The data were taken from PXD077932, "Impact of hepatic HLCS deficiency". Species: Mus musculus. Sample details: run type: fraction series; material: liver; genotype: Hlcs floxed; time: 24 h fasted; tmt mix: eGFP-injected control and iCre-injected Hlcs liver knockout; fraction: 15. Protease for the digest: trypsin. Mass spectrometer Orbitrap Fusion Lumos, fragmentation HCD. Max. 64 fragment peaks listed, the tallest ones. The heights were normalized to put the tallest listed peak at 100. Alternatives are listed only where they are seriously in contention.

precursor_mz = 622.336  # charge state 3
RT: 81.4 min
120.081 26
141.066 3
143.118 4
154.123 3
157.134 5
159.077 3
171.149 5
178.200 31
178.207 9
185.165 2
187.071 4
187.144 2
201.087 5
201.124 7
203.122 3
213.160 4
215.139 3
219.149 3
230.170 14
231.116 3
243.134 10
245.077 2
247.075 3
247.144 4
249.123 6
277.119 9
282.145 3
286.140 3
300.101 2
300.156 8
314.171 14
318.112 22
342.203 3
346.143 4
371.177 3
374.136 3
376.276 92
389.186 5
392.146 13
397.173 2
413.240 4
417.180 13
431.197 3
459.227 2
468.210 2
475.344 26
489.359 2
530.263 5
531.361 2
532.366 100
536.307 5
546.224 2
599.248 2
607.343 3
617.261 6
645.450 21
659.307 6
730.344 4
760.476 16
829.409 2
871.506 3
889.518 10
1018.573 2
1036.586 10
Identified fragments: 376.28 is y1 | 475.34 is y2 | 532.37 is y3 | 645.45 is y4 | 760.48 is y5 | 889.52 is y6 | 1036.59 is y7 | 187.07 is b2 | 318.11 is b3 | 417.18 is b4 | 530.26 is b5 | 659.31 is b6 | 730.34 is b7 | 829.41 is b8 | 871.51 is y6-H2O | 1018.57 is y7-H2O | 300.10 is b3-H2O | 159.08 is a2 | 389.19 is a4 | 185.17 is internal-VI-CO | 201.09 is internal-EA | 203.12 is internal-MV-CO | 213.16 is internal-VI | 215.14 is internal-IE-CO | 219.15 is internal-VF-CO | 231.12 is internal-MV | 243.13 is internal-IE | 245.08 is internal-ED | 247.08 is internal-DM | 247.14 is internal-VF | 249.12 is internal-FE-CO | 277.12 is internal-FE | 282.15 is internal-EAV-H2O | 286.14 is internal-DLG | 300.16 is internal-EAV | 314.17 is internal-IEA | 342.20 is internal-VIE | 346.14 is internal-DMV | 374.14 is internal-FED-H2O | 392.15 is internal-FED | 413.24 is internal-VIEA | 459.23 is internal-DMVI | 120.08 is imm. F | 230.17 is intact tag
Best candidate: ADMVIEAVFEDLGVK[TMT6plex] - 99%
Formula: C81[13C]4H138N17[15N]O26S
Calculated monoisotopic mass: 1863.9855 Da
Explained intensity: 83%
Backbone bonds with an ion: 13 of 14
Protein: Trifunctional enzyme subunit alpha, mitochondrial (Hadha, Q8BMS1)
Residues: 441-455
Protein's organism: Mus musculus
Neutral mass: 1863.986 Da
Residues the ladder does not order: A1-D2